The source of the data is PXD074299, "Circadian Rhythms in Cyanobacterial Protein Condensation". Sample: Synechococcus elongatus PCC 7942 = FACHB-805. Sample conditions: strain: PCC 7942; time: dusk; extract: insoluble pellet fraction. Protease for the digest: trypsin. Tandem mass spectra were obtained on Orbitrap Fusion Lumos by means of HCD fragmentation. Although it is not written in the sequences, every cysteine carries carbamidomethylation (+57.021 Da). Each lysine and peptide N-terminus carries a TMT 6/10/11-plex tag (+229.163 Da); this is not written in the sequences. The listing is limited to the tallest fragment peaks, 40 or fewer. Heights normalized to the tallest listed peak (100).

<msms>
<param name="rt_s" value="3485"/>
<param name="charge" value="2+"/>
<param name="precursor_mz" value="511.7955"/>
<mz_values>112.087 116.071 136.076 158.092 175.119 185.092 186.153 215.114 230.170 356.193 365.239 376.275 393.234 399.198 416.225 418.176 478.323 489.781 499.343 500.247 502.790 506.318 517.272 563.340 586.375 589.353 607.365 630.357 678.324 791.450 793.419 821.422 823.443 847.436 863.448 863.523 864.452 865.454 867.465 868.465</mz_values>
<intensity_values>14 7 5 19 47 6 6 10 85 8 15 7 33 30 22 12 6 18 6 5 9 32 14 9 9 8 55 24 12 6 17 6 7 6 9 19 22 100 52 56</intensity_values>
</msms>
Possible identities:
  YLTPSGR - very high, 99%
Modifications: only the fixed ones; Molecular formula: C43[13C]4H76N11[15N]O13; Monoisotopic mass: 1021.5759 Da; Precursor error: +0.5 ppm; Intensity explained: 54%; Source protein: Carboxyl-terminal-processing protease (Synpcc7942_0712, Q31QC5); Position in protein: 364-370; Organism: Synechococcus elongatus; Measured neutral mass: 1021.576 Da; Stretches of unproven order: P4-S5
Interpreted peaks:
230.170: cleaved tag
607.365: b3
175.119: y1
393.234: b1
506.318: b2
399.198: y4-NH3
630.357: y6
416.225: y4
158.092: y1-NH3
365.239: a1
517.272: y5
112.087: imm R-NH3
215.114: y2-NH3
502.790: precursor-H2O²⁺
589.353: b3-H2O
791.450: b5
478.323: a2
185.092: internal-PS
136.076: imm Y
500.247: y5-NH3